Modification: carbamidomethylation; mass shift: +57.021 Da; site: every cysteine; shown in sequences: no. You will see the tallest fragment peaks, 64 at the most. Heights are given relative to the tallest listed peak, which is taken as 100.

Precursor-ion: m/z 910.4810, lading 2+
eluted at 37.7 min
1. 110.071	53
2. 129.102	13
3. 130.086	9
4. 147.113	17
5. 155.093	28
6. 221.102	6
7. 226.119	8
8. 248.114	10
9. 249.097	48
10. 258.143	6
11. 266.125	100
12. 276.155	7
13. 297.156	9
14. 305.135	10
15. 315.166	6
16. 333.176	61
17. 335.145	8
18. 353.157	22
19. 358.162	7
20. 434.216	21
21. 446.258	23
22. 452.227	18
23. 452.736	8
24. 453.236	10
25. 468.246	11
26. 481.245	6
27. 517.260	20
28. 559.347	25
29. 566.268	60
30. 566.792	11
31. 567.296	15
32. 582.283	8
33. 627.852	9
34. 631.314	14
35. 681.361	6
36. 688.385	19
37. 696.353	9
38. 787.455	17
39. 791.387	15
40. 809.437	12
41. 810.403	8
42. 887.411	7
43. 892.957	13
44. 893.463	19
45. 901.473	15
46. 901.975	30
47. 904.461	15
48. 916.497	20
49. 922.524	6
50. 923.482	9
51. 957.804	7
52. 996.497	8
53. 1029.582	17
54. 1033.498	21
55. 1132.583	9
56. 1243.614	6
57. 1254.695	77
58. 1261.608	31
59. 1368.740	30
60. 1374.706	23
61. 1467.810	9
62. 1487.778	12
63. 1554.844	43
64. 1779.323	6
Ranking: {"HQSVNPQLEVELIGEK": 0.99}
Molecular formula: C79H130N22O27
Error: -0.1 ppm
Intensity explained: 85%
Cleavages seen: 13 of 15
Measured neutral mass: 1818.947 Da
Annotated peaks: 110.071 is H immonium; 129.102 is y1-H2O; 130.086 is y1-NH3; 147.113 is y1; 226.119 is int. PQ; 248.114 is b2-H2O; 249.097 is b2-NH3; 258.143 is y2-H2O; 266.125 is b2; 276.155 is y2; 315.166 is y3-H2O; 333.176 is y3; 335.145 is b3-H2O; 353.157 is b3; 358.162 is int. EVE; 434.216 is b4-H2O; 446.258 is y4; 452.227 is b4; 452.736 is b8²⁺; 468.246 is int. PQLE; 517.260 is b9²⁺; 559.347 is y5; 566.268 is b5; 566.792 is b10²⁺; 567.296 is b10²⁺ isotope; 627.852 is y11²⁺; 631.314 is b11²⁺; 688.385 is y6; 696.353 is int. PQLEVE; 787.455 is y7; 791.387 is b7; 901.473 is parent-H2O²⁺; 901.975 is parent-NH3²⁺; 904.461 is b8; 916.497 is y8; 1029.582 is y9; 1033.498 is b9; 1132.583 is b10; 1243.614 is b11-H2O; 1254.695 is y11; 1261.608 is b11; 1368.740 is y12; 1374.706 is b12; 1467.810 is y13; 1487.778 is b13; 1554.844 is y14

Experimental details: Conditions of this sample: run type: standard. Which fragmentation method? HCD. Origin: chemical peptide synthesis.